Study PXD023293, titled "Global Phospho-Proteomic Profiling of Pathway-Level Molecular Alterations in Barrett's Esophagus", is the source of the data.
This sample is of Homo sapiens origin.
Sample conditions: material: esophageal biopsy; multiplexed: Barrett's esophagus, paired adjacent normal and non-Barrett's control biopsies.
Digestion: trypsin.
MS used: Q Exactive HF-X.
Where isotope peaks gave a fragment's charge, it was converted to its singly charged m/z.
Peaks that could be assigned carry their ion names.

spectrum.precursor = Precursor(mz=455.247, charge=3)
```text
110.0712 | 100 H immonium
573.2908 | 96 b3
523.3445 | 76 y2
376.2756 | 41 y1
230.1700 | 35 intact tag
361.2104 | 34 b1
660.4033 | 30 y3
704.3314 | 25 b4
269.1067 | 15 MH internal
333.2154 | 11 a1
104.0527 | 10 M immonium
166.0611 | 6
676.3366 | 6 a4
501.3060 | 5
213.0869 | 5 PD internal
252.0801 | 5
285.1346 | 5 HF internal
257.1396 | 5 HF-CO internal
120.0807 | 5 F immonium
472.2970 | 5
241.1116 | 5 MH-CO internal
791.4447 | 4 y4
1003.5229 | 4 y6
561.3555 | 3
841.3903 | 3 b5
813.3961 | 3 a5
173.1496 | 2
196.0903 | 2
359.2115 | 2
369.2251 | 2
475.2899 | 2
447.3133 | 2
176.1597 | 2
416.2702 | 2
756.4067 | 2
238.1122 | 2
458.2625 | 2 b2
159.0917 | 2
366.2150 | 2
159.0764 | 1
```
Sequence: [TMT6plex]-MPDMHFK[TMT6plex]
Certainty: secure
Other possibilities: none
Formula: C56[13C]8H100N12[15N]2O14S2
Calculated mass: 1362.7194 Da
Backbone bonds with an ion: 6 of 6
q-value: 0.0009
Taxon: Homo sapiens
Neutral mass: 1362.719 Da
Order not fixed by the main ion series: none